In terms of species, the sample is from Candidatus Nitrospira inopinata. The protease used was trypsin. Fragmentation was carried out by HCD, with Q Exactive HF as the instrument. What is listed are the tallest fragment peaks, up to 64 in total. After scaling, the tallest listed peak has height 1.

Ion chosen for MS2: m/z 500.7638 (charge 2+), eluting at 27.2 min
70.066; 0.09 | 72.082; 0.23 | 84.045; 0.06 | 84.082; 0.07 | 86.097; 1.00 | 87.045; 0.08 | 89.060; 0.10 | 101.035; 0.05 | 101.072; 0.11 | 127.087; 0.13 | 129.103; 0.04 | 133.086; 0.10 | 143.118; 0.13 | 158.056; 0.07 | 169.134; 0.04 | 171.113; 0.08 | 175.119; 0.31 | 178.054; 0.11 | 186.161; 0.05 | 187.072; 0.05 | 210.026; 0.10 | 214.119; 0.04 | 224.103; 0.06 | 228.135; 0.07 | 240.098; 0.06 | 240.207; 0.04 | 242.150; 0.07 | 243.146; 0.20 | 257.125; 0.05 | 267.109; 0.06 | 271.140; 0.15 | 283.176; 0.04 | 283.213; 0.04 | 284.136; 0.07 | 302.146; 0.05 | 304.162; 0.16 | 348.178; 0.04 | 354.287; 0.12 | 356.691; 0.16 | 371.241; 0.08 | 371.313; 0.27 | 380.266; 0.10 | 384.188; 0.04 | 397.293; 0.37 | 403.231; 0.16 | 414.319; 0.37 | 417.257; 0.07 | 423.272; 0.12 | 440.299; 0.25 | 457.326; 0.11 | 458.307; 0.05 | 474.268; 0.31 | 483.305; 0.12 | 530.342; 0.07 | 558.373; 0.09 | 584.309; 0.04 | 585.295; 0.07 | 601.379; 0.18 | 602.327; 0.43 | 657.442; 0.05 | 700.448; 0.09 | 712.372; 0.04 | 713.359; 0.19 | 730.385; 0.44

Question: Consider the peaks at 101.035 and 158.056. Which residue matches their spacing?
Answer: A gap of 57.021 fits glycine (G), residue mass 57.021.

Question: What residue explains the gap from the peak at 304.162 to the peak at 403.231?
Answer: Gap: 99.069 | Match: valine (V) | Residue mass: 99.068

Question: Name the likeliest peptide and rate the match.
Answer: [+43.0058]-GGLQQAVER
Estimated probability: 85%
Other possibilities: none in contention

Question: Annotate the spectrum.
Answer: y1 = 175.119 | y2 = 304.162 | y3 = 403.231 | y4 = 474.268 | y5 = 602.327 | y6 = 730.385 | b1 = 101.035 | b2 = 158.056 | b3 = 271.140 | y5-NH3 = 585.295 | y6-H2O = 712.372 | y6-NH3 = 713.359 | y6-H2O^2 = 356.691 | a3 = 243.146 | internal-GL-CO = 143.118 | internal-GL = 171.113 | internal-LQ = 242.150 | internal-QQ = 257.125 | imm(V) = 72.082 | imm(E-H2O) = 84.045 | imm(L/I) = 86.097 | imm(Q) = 101.072